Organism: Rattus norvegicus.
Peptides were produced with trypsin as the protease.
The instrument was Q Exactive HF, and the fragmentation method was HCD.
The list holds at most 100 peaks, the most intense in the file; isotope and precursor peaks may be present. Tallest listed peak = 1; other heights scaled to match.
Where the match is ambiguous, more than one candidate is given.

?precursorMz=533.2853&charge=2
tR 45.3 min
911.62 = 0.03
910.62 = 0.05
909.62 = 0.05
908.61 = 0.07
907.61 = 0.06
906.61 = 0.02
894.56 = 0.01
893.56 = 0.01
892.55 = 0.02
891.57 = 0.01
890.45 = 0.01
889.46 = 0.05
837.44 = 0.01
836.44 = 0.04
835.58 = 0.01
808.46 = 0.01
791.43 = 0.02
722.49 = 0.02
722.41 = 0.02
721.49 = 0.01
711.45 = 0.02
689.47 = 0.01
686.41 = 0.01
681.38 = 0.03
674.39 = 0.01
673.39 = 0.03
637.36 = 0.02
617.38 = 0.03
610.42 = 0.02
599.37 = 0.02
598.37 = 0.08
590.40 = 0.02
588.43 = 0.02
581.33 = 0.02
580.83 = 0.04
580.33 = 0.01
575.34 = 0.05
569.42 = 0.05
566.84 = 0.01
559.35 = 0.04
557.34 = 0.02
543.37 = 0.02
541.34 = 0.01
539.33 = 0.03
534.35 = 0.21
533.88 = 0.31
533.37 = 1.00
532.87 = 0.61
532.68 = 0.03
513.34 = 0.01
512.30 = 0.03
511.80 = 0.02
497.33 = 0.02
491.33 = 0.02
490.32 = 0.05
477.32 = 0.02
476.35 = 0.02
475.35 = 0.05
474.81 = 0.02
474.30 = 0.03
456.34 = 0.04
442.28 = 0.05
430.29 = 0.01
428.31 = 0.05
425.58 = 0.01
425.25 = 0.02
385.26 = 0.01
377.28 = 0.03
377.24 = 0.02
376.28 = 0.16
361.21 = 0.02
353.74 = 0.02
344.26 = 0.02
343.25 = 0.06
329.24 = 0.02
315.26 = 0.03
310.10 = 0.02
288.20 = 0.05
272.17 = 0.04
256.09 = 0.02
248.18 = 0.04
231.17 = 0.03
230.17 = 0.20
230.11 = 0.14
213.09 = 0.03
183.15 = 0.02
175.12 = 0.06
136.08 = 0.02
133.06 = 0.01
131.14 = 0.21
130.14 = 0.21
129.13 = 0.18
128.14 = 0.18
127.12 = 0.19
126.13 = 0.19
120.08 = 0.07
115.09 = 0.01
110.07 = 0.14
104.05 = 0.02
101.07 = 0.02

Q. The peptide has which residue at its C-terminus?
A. Asparagine, written N.

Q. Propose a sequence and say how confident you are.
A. (tmt)-MLTFNPN
Probability: 98%

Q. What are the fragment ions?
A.
104.05 → imm. M
120.08 → imm. F
126.13 → tag reporter
127.12 → tag reporter
128.14 → tag reporter
129.13 → tag reporter
130.14 → tag reporter
131.14 → tag reporter
133.06 → y1
213.09 → y2-NH3
230.11 → y2
230.17 → tag ion
231.17 → tag ion isotope
361.21 → b1
474.30 → b2
557.34 → b3-H2O
575.34 → b3
722.41 → b4
808.46 → a5
836.44 → b5
837.44 → b5 isotope

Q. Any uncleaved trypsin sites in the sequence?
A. Missed sites: 0.